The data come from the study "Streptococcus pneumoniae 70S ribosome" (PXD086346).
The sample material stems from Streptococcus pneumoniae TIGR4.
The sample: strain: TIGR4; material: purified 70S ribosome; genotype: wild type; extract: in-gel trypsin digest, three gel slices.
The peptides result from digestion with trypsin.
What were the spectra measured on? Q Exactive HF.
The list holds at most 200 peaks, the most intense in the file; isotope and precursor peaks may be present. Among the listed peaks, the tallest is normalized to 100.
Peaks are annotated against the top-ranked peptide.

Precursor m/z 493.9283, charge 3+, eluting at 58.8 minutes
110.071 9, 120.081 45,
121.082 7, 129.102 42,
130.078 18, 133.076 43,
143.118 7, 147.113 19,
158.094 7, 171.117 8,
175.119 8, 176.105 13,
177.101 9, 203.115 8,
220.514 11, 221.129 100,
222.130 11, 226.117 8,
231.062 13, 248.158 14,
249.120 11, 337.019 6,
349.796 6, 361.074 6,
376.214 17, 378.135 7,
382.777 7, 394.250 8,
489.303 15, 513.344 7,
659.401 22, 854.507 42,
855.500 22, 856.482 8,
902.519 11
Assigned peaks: 120.081 (Imm-F) | 121.082 (Imm-F 13C) | 129.102 (y1-18) | 147.113 (y1) | 221.129 (a2) | 222.130 (a2 13C) | 248.158 (y2) | 249.120 (b2) | 376.214 (y4) | 394.250 (y8^2) | 489.303 (y5) | 659.401 (y7) | 902.519 (y9)
Peptide: TFDDVDKGILGATK - 0.99
PTMs: none; Molecular formula: C65H106N16O23; Backbone bonds with an ion: 8 of 13; From protein: Putative endo-beta-N-acetylglucosaminidase (lytB, P59205); Observed mass: 1478.763 Da; Order not fixed by the main ion series: T1-F2, D3-V5, G8-I9, G11-A12